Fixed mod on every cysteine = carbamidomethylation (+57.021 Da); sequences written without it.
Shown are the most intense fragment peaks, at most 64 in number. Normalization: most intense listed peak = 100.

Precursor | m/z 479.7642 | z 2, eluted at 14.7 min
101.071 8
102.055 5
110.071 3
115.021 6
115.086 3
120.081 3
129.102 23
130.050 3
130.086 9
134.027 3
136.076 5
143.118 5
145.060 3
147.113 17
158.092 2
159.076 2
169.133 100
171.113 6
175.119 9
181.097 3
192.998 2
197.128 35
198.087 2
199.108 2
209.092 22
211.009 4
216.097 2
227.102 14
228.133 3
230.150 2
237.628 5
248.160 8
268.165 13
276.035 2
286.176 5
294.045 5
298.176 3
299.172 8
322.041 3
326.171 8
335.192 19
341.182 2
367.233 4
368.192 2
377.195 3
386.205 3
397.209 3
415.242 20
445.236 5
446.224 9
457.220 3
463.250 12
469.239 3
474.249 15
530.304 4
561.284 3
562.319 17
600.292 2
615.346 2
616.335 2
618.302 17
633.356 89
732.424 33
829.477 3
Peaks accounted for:
y_1+ 147.11
y_2+ 248.16
y_3+ 335.19
y_4+ 463.25
y_5+ 562.32
y_6+ 633.36
y_7+ 732.42
y_8+ 829.48
y_8++ 415.24
b_1+ 130.05
b_2+ 227.10
b_3+ 326.17
b_4+ 397.21
y_1-H2O+ 129.10
y_1-NH3+ 130.09
y_2-H2O+ 230.15
y_4-H2O+ 445.24
y_4-NH3+ 446.22
y_6-H2O+ 615.35
y_6-NH3+ 616.34
b_2-H2O+ 209.09
a_1+ 102.06
a_2+ 199.11
a_3+ 298.18
internal-VA-CO 143.12
internal-PV-CO 169.13
internal-VA 171.11
internal-PV 197.13
internal-QS-H2O 198.09
internal-QS 216.10
internal-VQ 228.13
internal-PVA 268.17
internal-AVQ 299.17
internal-PVAV 367.23
internal-AVQS 386.21
immonium Q 101.07
Assignment: [+42.0106]-SPVAVQSTK (99%)
Monoisotopic mass: 957.5131 Da | Intensity explained: 81% | Bonds covered: 8 of 8 | From protein: Delta(3,5)-Delta(2,4)-dienoyl-CoA isomerase, mitochondrial (ECH1, Q13011) | Protein positions: 268-276 | Order taken from the database: none

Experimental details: In terms of species, the sample is from Homo sapiens. Sample conditions: run type: fraction series; material: post-mortem brain tissue; clinical group: dementia; fraction: ERLIC fraction 07. Peptides were produced with trypsin as the protease. The data were collected using HCD fragmentation.